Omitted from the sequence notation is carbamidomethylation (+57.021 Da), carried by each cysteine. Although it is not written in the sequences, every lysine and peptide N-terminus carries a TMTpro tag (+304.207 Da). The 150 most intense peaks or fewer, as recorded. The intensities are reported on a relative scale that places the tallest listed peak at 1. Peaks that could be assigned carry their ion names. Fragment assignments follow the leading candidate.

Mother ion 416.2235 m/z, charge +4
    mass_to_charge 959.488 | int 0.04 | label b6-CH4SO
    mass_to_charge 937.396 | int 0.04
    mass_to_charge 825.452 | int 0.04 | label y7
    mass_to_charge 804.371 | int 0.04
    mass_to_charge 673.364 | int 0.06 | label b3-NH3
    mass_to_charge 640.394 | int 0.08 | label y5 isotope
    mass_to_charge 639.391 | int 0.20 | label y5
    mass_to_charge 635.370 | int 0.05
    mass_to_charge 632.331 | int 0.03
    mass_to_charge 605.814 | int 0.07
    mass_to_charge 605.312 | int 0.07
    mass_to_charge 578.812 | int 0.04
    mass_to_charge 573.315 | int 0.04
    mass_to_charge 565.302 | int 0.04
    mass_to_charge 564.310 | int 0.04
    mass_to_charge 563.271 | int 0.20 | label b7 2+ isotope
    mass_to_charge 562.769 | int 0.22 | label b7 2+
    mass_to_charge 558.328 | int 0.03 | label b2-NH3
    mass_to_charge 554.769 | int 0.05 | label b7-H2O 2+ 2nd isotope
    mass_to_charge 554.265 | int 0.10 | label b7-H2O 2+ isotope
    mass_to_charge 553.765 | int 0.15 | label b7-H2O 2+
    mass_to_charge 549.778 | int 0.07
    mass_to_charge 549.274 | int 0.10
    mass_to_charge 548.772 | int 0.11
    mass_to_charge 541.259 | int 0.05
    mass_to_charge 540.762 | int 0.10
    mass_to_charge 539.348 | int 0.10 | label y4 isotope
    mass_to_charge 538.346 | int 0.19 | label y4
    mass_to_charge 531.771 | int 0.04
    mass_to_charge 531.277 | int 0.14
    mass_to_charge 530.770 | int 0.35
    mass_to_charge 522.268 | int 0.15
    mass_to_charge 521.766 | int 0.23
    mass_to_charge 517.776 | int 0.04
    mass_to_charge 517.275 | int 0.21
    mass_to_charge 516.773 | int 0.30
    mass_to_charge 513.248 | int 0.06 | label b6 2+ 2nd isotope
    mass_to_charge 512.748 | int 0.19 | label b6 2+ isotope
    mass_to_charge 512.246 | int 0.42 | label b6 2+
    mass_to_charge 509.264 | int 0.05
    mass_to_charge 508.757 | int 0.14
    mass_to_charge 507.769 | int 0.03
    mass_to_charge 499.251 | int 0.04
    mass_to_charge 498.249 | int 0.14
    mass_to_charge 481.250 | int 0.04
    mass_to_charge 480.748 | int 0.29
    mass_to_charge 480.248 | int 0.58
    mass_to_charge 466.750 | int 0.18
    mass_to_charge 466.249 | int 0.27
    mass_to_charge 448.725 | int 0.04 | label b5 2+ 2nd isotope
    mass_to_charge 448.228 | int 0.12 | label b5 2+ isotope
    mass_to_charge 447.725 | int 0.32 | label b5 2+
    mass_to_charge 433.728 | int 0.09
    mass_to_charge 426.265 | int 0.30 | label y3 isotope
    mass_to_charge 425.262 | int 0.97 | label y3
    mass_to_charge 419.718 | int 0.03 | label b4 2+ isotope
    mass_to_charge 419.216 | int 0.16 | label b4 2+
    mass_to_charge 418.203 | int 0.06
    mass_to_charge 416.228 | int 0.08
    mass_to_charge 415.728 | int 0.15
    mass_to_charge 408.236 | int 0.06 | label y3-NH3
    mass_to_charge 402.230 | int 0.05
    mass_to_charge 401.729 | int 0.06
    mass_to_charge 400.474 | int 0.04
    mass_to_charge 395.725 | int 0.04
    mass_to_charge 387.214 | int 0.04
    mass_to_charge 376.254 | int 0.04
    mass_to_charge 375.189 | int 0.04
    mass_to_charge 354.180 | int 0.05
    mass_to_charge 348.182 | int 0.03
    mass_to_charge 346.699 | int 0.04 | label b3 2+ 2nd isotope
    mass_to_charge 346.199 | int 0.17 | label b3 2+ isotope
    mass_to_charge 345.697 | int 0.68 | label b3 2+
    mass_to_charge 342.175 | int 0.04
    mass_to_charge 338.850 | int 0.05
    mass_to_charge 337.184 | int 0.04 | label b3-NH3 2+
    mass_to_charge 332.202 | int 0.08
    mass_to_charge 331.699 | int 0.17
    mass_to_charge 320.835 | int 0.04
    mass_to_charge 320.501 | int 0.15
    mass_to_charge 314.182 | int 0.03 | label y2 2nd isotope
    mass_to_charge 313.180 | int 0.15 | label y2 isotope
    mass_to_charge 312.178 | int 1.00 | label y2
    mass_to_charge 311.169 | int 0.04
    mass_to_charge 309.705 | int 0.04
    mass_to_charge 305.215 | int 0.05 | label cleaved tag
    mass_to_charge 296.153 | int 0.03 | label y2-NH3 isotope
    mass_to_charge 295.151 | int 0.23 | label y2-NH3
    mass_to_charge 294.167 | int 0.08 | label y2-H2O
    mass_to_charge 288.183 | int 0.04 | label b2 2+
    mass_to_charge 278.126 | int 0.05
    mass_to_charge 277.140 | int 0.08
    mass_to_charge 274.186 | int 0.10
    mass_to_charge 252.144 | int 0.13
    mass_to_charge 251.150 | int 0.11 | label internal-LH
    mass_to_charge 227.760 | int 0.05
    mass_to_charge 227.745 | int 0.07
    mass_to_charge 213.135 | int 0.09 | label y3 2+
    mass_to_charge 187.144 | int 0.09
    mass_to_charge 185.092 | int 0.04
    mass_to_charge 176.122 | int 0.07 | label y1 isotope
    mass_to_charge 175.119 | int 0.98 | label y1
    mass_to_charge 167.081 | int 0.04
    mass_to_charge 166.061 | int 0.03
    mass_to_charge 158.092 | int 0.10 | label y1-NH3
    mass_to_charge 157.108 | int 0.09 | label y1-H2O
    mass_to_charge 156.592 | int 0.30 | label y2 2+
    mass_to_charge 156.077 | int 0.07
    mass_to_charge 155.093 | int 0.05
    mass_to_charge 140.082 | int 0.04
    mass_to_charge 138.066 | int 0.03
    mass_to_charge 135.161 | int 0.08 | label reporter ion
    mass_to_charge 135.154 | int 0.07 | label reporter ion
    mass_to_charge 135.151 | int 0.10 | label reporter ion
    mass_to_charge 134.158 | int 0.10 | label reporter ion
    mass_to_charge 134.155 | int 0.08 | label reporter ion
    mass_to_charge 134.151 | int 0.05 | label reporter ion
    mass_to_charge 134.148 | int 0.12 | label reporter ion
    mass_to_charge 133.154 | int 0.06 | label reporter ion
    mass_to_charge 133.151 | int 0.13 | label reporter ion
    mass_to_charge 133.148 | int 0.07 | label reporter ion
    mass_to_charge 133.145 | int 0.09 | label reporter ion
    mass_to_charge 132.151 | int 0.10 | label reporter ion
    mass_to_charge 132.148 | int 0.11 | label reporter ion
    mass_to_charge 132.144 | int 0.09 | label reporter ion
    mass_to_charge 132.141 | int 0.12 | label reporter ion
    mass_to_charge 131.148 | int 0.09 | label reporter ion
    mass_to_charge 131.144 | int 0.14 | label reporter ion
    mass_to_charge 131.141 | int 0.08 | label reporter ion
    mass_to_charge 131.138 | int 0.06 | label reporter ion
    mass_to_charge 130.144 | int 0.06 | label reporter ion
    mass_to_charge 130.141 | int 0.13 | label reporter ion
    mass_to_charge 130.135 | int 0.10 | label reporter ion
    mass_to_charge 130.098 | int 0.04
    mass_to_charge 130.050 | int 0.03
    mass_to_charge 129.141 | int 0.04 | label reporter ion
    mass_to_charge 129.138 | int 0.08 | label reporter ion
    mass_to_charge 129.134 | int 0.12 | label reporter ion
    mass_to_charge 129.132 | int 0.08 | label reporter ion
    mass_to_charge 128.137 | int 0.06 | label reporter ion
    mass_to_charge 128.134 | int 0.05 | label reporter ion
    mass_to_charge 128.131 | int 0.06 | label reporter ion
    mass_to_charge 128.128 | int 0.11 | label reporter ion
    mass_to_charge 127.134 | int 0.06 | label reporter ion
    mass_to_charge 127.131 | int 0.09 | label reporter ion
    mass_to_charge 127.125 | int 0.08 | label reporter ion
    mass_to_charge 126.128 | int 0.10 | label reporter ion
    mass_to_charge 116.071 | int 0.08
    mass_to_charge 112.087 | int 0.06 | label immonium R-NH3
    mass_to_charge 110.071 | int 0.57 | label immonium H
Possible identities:
* RNDM[Oxidation]GETLLHR - secure
Modifications: oxidation on M4; Precursor error: +0.6 ppm; Intensity explained: 65%; Backbone bonds with an ion: 9 of 10; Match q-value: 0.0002; Organism: Homo sapiens; Neutral mass: 1660.865 Da; Residues the ladder does not order: R1-N2

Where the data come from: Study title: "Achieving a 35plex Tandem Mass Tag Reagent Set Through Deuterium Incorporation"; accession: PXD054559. The biological material was derived from Homo sapiens. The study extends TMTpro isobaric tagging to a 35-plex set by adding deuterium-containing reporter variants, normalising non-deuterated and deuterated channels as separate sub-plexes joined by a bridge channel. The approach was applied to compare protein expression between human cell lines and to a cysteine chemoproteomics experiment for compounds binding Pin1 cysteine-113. Sample conditions: material: cells. Digestion: trypsin. Precursors were fragmented using HCD.